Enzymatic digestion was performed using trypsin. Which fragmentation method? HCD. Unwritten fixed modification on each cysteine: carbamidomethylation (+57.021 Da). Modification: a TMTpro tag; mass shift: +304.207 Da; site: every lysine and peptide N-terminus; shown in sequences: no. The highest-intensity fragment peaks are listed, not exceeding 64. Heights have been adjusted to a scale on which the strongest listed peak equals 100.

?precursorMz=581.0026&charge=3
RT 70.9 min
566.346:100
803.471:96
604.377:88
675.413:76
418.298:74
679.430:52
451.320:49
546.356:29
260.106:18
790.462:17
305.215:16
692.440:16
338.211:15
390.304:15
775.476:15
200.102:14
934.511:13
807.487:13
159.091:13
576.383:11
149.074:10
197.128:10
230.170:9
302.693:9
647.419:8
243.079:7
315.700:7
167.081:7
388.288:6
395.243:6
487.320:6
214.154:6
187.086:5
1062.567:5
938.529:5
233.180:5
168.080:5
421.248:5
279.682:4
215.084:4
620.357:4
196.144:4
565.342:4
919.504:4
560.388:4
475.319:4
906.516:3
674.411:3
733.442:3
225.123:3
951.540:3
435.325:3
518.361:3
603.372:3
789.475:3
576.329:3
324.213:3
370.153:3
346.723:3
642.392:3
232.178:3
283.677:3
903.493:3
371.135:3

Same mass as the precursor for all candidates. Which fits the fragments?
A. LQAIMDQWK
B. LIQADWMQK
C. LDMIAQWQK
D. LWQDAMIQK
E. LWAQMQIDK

It's E: LWAQMQIDK.

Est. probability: 99%
Peaks accounted for: y2 (566.346); b4 (803.471); b2 (604.377); b3 (675.413); b1 (418.298); y3 (679.430); y1 (451.320); int. QM (260.106); y4-NH3 (790.462); tag ion (305.215); a1 (390.304); a4 (775.476); int. AQ (200.102); b5 (934.511); y4 (807.487); imm W (159.091); a2 (576.383); a3 (647.419); y4-H2O 2+ (395.243); b6 (1062.567); y5 (938.529); a5 (906.516); y4-H2O (789.475); y2 2+ (283.677)